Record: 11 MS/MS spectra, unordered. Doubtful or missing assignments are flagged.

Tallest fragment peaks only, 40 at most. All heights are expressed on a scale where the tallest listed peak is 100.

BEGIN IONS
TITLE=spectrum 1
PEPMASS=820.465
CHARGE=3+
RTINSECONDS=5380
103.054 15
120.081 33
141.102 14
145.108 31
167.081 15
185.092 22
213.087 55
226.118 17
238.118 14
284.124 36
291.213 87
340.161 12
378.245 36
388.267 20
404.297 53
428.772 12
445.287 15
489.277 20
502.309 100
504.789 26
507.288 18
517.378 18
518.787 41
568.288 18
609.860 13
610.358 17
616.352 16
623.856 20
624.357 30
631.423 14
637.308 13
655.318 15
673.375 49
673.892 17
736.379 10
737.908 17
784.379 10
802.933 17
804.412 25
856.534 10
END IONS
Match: (+144.10)-VFD(-18.01)EFK(+144.10)PLVEEPQNLIK(+144.10) 45% or (+144.10)-VFDE(-18.01)FK(+144.10)PLVEEPQNLIK(+144.10) 40% or anything else 15%
Fragment assignments, taking the likeliest candidate: 291.213 (y1 +K(+144.10)), 404.297 (y2 +I), 517.378 (y3 +L), 631.423 (y4 +N), 856.534 (y6 +PQ), 428.772 (y6 2+), 518.787 (b6 2+), 623.856 (b8 2+ +PL), 737.908 (b10 2+ +VE), 340.161 (int. PQN), 120.081 (immonium F), 145.108 (cleaved tag), 624.357 (b8 2+ M+1)

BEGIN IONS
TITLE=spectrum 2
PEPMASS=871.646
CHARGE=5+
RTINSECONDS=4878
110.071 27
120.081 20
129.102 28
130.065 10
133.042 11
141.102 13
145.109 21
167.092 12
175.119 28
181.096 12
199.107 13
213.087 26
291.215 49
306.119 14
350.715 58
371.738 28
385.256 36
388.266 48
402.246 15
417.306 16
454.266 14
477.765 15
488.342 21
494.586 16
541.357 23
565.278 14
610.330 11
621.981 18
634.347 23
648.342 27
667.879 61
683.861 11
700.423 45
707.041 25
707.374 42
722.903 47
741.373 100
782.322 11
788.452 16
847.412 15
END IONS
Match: (+144.10)-K(+144.10)APDAGGC(+57.02)LHADPDLGVLC(+57.02)PTGC(+57.02)QLQE(-18.01)ALLQQERPIR 20% or (+144.10)-K(+144.10)APDAGGC(+57.02)LHADPDLGVLC(+57.02)PTGC(+57.02)QLQEALLQQE(-18.01)RPIR 15% or anything else 65%
Fragment assignments, taking the likeliest candidate: 175.119 (y1 +R), 385.256 (y3 +PI), 541.357 (y4 +R), 667.879 (y11 2+), 788.452 (y13 2+ +LQ), 707.041 (y18 3+), 417.306 (b1 +(+144.10)-K(+144.10)), 488.342 (b2 +A), 700.423 (b4 +PD), 350.715 (b4 2+), 648.342 (b10 2+), 683.861 (b11 2+ +A), 741.373 (b12 2+ +D), 494.586 (b12 3+), 847.412 (b14 2+ +PD), 565.278 (b14 3+), 621.981 (b16 3+ +LG), 722.903 (y12-H2O 2+), 181.096 (int. PT-H2O), 199.107 (int. PT), 213.087 (int. PD), 110.071 (immonium H), 133.042 (immonium C(cam)), 145.109 (cleaved tag), 707.374 (y18 3+ M+1)

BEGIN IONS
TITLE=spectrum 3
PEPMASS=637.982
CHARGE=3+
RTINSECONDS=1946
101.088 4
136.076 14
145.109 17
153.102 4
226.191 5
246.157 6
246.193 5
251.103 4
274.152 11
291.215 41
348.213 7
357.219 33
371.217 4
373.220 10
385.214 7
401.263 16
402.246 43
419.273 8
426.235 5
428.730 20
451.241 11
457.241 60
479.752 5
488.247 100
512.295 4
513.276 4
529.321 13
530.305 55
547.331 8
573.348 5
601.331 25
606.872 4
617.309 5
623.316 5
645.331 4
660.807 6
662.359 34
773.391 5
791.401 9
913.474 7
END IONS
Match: (+144.10)-EVDLK(+114.03)DYEDQQK(+144.10) 90%
Fragment assignments: 291.215 (y1 +K(+144.10)), 419.273 (y2 +Q), 547.331 (y3 +Q), 662.359 (y4 +D), 791.401 (y5 +E), 274.152 (b1 +(+144.10)-E), 373.220 (b2 +V), 488.247 (b3 +D), 601.331 (b4 +L), 401.263 (y2-H2O), 402.246 (y2-NH3), 529.321 (y3-H2O), 530.305 (y3-NH3), 645.331 (y4-NH3), 773.391 (y5-H2O), 246.157 (a1), 136.076 (immonium Y), 145.109 (cleaved tag)

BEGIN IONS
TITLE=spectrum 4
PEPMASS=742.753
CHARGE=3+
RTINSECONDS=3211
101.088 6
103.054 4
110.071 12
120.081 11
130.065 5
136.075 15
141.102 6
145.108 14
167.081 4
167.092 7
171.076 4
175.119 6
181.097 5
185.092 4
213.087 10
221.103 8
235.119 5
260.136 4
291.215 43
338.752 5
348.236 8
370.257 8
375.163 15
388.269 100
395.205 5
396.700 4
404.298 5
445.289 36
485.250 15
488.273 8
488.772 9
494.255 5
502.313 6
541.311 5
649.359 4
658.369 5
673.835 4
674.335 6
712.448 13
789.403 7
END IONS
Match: (+144.10)-VAPEE(-18.01)HPTLLTEAPLNPK(+144.10) 35% or anything else 65%
Fragment assignments: 291.215 (y1 +K(+144.10)), 388.269 (y2 +P), 502.313 (y3 +N), 712.448 (y5 +PL), 541.311 (b4), 789.403 (b6 +E(-18.01)H), 395.205 (b6 2+), 494.255 (b8 2+ +PT), 370.257 (y2-H2O), 485.250 (b8-H2O 2+), 235.119 (int. HP), 110.071 (immonium H), 145.108 (cleaved tag)

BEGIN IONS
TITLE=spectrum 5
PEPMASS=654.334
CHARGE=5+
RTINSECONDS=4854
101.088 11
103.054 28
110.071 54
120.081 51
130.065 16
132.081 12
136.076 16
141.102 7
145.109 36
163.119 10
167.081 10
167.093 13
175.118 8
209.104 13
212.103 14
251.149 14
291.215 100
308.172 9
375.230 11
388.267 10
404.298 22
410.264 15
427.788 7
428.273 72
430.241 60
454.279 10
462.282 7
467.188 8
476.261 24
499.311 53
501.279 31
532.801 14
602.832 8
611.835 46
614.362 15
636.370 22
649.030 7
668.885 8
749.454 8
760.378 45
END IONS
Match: (+144.10)-VADALTN(-17.03)AVAHVDDMPNALSALSDLHAHK(+144.10) 35% or anything else 65%
Fragment assignments: 291.215 (y1 +K(+144.10)), 428.273 (y2 +H), 499.311 (y3 +A), 636.370 (y4 +H), 749.454 (y5 +L), 375.230 (y5 2+), 476.261 (y7 2+ +SD), 532.801 (y8 2+ +L), 611.835 (y10 2+ +SA), 430.241 (b3 +(+144.10)-VAD), 501.279 (b4 +A), 614.362 (b5 +L), 760.378 (b14 2+), 410.264 (y2-H2O), 602.832 (y10-H2O 2+), 209.104 (int. AH), 212.103 (int. PN), 251.149 (int. LH), 308.172 (int. VAH), 467.188 (int. HVDD), 110.071 (immonium H), 145.109 (cleaved tag)

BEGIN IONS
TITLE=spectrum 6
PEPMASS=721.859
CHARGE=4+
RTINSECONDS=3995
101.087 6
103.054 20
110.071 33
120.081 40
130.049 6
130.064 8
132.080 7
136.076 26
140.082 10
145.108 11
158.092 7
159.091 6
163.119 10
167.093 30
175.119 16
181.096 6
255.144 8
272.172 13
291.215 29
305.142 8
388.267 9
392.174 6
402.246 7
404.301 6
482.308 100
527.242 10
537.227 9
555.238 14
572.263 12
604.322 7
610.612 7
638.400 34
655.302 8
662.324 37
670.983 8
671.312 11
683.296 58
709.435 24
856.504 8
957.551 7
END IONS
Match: (+144.10)-C(+57.02)SYQPTMEGVHTVH(+57.02)VTFAGVPIPR 15% or (+144.10)-C(+57.02)SYQPTMEGVH(+57.02)TVHVTFAGVPIPR 15% or anything else 70%
Fragment assignments, taking the likeliest candidate: 175.119 (y1 +R), 272.172 (y2 +P), 482.308 (y4 +PI), 638.400 (y6 +GV), 709.435 (y7 +A), 856.504 (y8 +F), 957.551 (y9 +T), 305.142 (b1 +(+144.10)-C(+57.02)), 392.174 (b2 +S), 555.238 (b3 +Y), 683.296 (b4 +Q), 158.092 (y1-NH3), 255.144 (y2-NH3), 537.227 (b3-H2O), 527.242 (a3), 655.302 (a4), 110.071 (immonium H), 120.081 (immonium F), 136.076 (immonium Y), 145.108 (cleaved tag)

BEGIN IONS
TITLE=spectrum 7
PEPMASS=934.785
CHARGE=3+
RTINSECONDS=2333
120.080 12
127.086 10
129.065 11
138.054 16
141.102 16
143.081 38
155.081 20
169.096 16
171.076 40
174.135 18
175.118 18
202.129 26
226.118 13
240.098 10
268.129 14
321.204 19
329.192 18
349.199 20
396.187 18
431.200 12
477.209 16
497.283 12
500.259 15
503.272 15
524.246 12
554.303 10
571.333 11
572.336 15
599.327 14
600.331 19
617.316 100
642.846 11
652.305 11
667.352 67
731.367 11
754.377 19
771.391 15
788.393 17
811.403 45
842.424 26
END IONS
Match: (+144.10)-GFPGNPGAP(+15.99)GSP(+15.99)GPAGQQGAIGSP(+15.99)GPAGPR 30% or anything else 70%
Fragment assignments: 175.118 (y1 +R), 329.192 (y3 +GP), 497.283 (y5 +PA), 554.303 (y6 +G), 667.352 (y7 +P(+15.99)), 754.377 (y8 +S), 811.403 (y9 +G), 202.129 (b1 +(+144.10)-G), 349.199 (b2 +F), 503.272 (b4 +PG), 617.316 (b5 +N), 771.391 (b7 +PG), 842.424 (b8 +A), 174.135 (a1), 321.204 (a2), 127.086 (int. PG-CO), 129.065 (int. GA), 141.102 (int. PA-CO), 143.081 (int. P(+15.99)G-CO), 155.081 (int. PG), 169.096 (int. PA), 171.076 (int. P(+15.99)G), 226.118 (int. PGA), 268.129 (int. P(+15.99)GP), 396.187 (int. PGAP(+15.99)G), 524.246 (int. P(+15.99)GPAGQ), 120.080 (immonium F)

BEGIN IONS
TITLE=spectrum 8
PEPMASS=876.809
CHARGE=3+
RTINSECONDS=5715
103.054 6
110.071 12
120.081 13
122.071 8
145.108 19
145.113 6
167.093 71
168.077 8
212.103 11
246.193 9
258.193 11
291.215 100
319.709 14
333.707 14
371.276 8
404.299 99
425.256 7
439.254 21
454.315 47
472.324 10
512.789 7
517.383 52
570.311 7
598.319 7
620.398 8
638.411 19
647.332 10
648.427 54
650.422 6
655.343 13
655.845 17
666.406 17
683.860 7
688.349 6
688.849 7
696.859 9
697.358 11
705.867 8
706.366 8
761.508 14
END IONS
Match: (+144.10)-IITH(+57.02)PNFNGNTLDNDIMLIK(+144.10) 90%
Fragment assignments: 291.215 (y1 +K(+144.10)), 404.299 (y2 +I), 517.383 (y3 +L), 648.427 (y4 +M), 761.508 (y5 +I), 258.193 (b1 +(+144.10)-I), 371.276 (b2 +I), 472.324 (b3 +T), 666.406 (b4 +H(+57.02)), 333.707 (b4 2+), 439.254 (b6 2+ +PN), 512.789 (b7 2+ +F), 598.319 (b9 2+ +NG), 655.343 (b10 2+ +N), 705.867 (b11 2+ +T), 454.315 (b3-H2O), 696.859 (b11-H2O 2+), 697.358 (b11-NH3 2+), 638.411 (a4), 212.103 (int. PN), 110.071 (immonium H), 120.081 (immonium F), 145.108 (cleaved tag), 655.845 (b10 2+ M+1), 706.366 (b11 2+ M+1)

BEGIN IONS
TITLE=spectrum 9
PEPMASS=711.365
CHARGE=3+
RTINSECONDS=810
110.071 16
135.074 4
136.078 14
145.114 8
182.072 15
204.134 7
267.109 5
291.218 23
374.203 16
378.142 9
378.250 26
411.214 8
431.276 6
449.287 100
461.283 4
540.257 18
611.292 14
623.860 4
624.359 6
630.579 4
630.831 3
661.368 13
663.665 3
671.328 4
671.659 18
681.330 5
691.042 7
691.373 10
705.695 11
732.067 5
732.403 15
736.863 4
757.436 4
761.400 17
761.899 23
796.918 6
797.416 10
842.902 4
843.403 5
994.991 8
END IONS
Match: (+144.10)-HEEAPGHRPTTNPN(+0.98)ASK(+144.10) 90%
Fragment assignments: 291.218 (y1 +K(+144.10)), 378.250 (y2 +S), 449.287 (y3 +A), 661.368 (y5 +PN(+0.98)), 761.400 (y13 2+), 796.918 (y14 2+ +A), 411.214 (b2 +(+144.10)-HE), 540.257 (b3 +E), 611.292 (b4 +A), 431.276 (y3-H2O), 705.695 (prec-NH3 3+), 110.071 (immonium H), 761.899 (y13 2+ M+1), 797.416 (y14 2+ M+1)

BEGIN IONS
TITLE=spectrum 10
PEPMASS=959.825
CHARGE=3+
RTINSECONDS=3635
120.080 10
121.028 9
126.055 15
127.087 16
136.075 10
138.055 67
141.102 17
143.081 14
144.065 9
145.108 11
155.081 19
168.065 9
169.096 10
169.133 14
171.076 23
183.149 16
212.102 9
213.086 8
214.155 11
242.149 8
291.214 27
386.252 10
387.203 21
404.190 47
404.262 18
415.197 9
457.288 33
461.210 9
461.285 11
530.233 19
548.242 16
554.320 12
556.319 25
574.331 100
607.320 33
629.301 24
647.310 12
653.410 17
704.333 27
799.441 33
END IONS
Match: (+144.10)-GSDGSVGPVGPAGPIGSAGPP(+15.99)GFPGAP(+15.99)GP(+15.99)K(+144.10) 35% or anything else 65%
Fragment assignments: 291.214 (y1 +K(+144.10)), 404.262 (y2 +P(+15.99)), 461.285 (y3 +G), 574.331 (y4 +P(+15.99)), 799.441 (y7 +PGA), 607.320 (y11 2+), 404.190 (b3 +(+144.10)-GSD), 461.210 (b4 +G), 548.242 (b5 +S), 647.310 (b6 +V), 704.333 (b7 +G), 386.252 (y2-H2O), 556.319 (y4-H2O), 530.233 (b5-H2O), 629.301 (b6-H2O), 127.087 (int. GP-CO), 141.102 (int. PA-CO), 143.081 (int. P(+15.99)G-CO), 155.081 (int. GP), 169.096 (int. PA), 171.076 (int. P(+15.99)G), 415.197 (int. PP(+15.99)GF), 120.080 (immonium F), 145.108 (cleaved tag)

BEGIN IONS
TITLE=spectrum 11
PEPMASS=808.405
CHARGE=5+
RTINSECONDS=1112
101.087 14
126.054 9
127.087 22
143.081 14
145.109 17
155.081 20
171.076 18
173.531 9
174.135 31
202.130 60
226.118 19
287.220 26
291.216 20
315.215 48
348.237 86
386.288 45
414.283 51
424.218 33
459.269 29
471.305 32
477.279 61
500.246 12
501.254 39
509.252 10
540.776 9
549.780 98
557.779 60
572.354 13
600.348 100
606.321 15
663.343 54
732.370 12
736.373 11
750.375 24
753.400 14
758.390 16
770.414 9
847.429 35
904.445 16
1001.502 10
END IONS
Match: (+144.10)-GLVGEP(+15.99)GP(+15.99)AGSK(+144.10)GESGNK(+144.10)GEP(+15.99)GSAGPQGPPGPSGEEGK(+144.10) 10% or (+144.10)-GLVGEP(+15.99)GPAGSK(+144.10)GESGNK(+144.10)GEP(+15.99)GSAGPQGP(+15.99)PGPSGEEGK(+144.10) 10% or (+144.10)-GLVGEP(+15.99)GPAGSK(+144.10)GESGNK(+144.10)GEP(+15.99)GSAGP(+15.99)QGPPGPSGEEGK(+144.10) 10% or (+144.10)-GLVGEP(+15.99)GPAGSK(+144.10)GESGNK(+144.10)GEP(+15.99)GSAGPQGPP(+15.99)GPSGEEGK(+144.10) 5% or anything else 65%
Fragment assignments, taking the likeliest candidate: 291.216 (y1 +K(+144.10)), 348.237 (y2 +G), 477.279 (y3 +E), 606.321 (y4 +E), 663.343 (y5 +G), 750.375 (y6 +S), 847.429 (y7 +P), 424.218 (y7 2+), 904.445 (y8 +G), 1001.502 (y9 +P), 501.254 (y9 2+), 549.780 (y10 2+ +P), 202.130 (b1 +(+144.10)-G), 315.215 (b2 +L), 414.283 (b3 +V), 471.305 (b4 +G), 600.348 (b5 +E), 770.414 (b7 +P(+15.99)G), 758.390 (b20 3+), 459.269 (y3-H2O), 732.370 (y6-H2O), 540.776 (y10-H2O 2+), 174.135 (a1), 287.220 (a2), 386.288 (a3), 572.354 (a5), 127.087 (int. GP-CO), 143.081 (int. P(+15.99)G-CO), 155.081 (int. GP), 171.076 (int. P(+15.99)G), 226.118 (int. PQ), 145.109 (cleaved tag)

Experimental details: The sample derives from Homo sapiens. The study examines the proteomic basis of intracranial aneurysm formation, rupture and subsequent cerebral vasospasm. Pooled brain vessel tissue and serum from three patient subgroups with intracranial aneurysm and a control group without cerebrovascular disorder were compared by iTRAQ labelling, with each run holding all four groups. Sample conditions: material: brain vessel tissue; groups in itraq mix: control and three intracranial aneurysm subgroups (pooled). Enzymatic digestion was performed using trypsin. Fragment spectra were generated by HCD and measured on LTQ Orbitrap.